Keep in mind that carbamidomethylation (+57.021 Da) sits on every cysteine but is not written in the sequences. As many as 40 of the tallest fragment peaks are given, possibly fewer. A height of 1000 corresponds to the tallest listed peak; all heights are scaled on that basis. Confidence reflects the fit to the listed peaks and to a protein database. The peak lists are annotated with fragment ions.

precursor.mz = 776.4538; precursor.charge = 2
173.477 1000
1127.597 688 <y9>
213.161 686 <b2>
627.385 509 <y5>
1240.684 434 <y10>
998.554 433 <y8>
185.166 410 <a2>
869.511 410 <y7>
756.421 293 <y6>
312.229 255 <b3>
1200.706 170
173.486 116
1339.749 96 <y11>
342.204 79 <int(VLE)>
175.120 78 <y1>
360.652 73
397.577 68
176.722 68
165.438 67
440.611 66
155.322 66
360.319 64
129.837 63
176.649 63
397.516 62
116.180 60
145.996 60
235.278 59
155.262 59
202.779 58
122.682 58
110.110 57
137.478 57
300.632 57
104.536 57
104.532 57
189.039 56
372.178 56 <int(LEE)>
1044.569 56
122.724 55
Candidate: VLVLEELEPLLER, probability 99%
Modifications: none; Monoisotopic mass: 1550.8920 Da; Organism: Nitratidesulfovibrio vulgaris; Precursor neutral mass: 1550.893 Da

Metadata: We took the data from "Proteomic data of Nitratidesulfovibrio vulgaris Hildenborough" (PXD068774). Sample from Nitratidesulfovibrio vulgaris str. Hildenborough. Recorded for this sample: strain: Hildenborough DSM 644; material: whole cell pellet; treatment: no sulfamethoxazole; dose: 0 µM; medium: hydrogen, acetate, sulfate; time: day 31, late stationary phase; extract: tryptic digest of crude extract. The digesting enzyme was trypsin. MS instrument: Orbitrap Fusion | fragmentation: HCD.